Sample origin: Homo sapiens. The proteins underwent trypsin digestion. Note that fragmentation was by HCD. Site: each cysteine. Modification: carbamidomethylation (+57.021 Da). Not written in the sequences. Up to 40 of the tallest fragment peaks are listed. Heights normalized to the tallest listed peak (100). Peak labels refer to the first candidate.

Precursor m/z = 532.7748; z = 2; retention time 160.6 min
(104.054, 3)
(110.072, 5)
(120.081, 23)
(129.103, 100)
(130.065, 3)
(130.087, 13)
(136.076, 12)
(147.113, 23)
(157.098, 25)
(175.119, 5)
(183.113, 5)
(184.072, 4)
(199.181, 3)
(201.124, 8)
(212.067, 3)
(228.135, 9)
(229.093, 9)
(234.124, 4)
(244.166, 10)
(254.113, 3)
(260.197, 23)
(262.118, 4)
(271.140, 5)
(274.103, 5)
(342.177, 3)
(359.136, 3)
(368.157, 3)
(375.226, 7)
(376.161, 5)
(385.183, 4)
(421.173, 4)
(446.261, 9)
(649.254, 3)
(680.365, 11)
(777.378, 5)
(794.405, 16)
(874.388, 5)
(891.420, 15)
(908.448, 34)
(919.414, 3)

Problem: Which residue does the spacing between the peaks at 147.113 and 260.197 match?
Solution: With a residue mass of 113.084, leucine or isoleucine (L/I) matches the gap of 113.084.

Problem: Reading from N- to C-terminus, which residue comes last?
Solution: Lysine (K).

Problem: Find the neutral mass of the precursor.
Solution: It is 1063.535 Da, since (m/z − 1.00728) × 2 gives that value.

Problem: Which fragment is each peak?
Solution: 147.11 (y1 +K), 260.20 (y2 +I), 375.23 (y3 +D), 446.26 (y4 +A), 680.37 (y6 +FS), 794.41 (y7 +N), 908.45 (y8 +N), 157.10 (b1 +[Carbamyl]-I), 271.14 (b2 +N), 385.18 (b3 +N), 130.09 (y1-17), 777.38 (y7-17), 891.42 (y8-17), 254.11 (b2-17), 368.16 (b3-17), 129.10 (a1), 229.09 (int(NN)), 234.12 (int(NF-28)), 262.12 (int(NF)), 274.10 (int(SAD)), 376.16 (int(NNF)), 421.17 (int(FSAD)), 120.08 (immonium F)

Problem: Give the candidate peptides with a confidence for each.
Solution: [Carbamyl]-INNFSADIK
How sure: secure